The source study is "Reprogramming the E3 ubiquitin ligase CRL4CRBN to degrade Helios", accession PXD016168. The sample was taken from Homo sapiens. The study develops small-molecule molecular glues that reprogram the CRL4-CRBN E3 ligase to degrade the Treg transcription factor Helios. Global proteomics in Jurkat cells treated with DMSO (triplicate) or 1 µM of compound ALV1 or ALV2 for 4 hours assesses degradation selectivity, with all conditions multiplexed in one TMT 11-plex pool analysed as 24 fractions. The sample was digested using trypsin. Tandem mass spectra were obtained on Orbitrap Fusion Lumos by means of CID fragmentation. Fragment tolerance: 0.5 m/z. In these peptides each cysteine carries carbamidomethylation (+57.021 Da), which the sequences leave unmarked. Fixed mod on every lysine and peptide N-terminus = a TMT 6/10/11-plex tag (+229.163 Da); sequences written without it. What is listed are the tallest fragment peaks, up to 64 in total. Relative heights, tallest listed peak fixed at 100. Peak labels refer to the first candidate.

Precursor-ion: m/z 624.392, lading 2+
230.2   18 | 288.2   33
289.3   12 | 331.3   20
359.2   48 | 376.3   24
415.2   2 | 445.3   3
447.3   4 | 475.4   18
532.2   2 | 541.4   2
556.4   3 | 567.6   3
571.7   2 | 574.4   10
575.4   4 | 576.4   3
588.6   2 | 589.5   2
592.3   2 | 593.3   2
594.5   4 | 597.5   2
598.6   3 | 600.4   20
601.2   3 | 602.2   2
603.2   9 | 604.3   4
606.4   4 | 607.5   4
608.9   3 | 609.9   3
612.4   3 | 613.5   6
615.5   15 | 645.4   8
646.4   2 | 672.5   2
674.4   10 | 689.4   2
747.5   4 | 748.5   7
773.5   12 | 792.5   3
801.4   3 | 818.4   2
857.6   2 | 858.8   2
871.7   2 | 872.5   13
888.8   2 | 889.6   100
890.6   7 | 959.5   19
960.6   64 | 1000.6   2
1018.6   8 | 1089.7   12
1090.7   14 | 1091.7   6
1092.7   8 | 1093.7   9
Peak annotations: 331.3 [a1], 359.2 [b1], 376.3 [y1], 445.3 [y6^2+], 475.4 [y2], 556.4 [y3-H2O], 574.4 [y3], 603.2 [b3], 604.3 [b3 M+1], 615.5 [precursor-H2O^2+], 645.4 [y4], 674.4 [b4], 773.5 [b5], 792.5 [y5], 872.5 [b6], 889.6 [y6], 890.6 [y6 M+1]
Hits:
- EPFAVVK (99%)
Calculated monoisotopic mass: 1246.7691 Da | Bonds covered: 6 of 6 | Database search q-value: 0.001 | Species: Homo sapiens | Observed mass: 1246.769 Da